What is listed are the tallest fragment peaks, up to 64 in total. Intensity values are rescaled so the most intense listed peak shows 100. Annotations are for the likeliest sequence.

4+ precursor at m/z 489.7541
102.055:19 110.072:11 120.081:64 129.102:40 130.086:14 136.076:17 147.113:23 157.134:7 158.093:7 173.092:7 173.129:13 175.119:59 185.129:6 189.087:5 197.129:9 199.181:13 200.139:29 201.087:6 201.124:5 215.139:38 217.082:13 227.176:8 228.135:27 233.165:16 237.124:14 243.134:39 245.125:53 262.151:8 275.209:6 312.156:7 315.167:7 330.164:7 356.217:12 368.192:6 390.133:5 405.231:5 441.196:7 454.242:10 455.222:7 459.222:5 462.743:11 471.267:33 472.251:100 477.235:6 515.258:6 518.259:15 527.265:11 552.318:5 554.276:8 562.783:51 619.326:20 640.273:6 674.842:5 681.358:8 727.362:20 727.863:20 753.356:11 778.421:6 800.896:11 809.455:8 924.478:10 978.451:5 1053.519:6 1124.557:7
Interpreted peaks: 147.113: y1+ | 275.209: y2+ | 552.318: y4+ | 681.358: y5+ | 809.455: y6+ | 405.231: y6++ | 924.478: y7+ | 462.743: y7++ | 1053.519: y8+ | 527.265: y8++ | 1124.557: y9+ | 562.783: y9++ | 619.326: y10++ | 727.362: y12++ | 800.896: y13++ | 243.134: b2+ | 356.217: b3+ | 129.102: y1-H2O+ | 130.086: y1-NH3+ | 518.259: y8-H2O++ | 554.276: y9-NH3++ | 674.842: y11-H2O++ | 215.139: a2+ | 312.156: int(SEL-H2O) | 330.164: int(SEL) | 477.235: int(ELFS) | 102.055: imm E | 120.081: imm F | 136.076: imm Y | 727.863: y12++ M+1
Peptide call: LELFSELAEDKENYKK 0.99
Formula: C88H138N20O30
Calculated monoisotopic mass: 1954.9888 Da
Error: -0.8 ppm
Bonds covered: 12 of 15
Neutral mass: 1954.987 Da

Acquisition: Sample origin: Homo sapiens. Sample details: material: bladder tissue; method: LC-MS/MS, Q Exactive HF. Note that fragmentation was by HCD.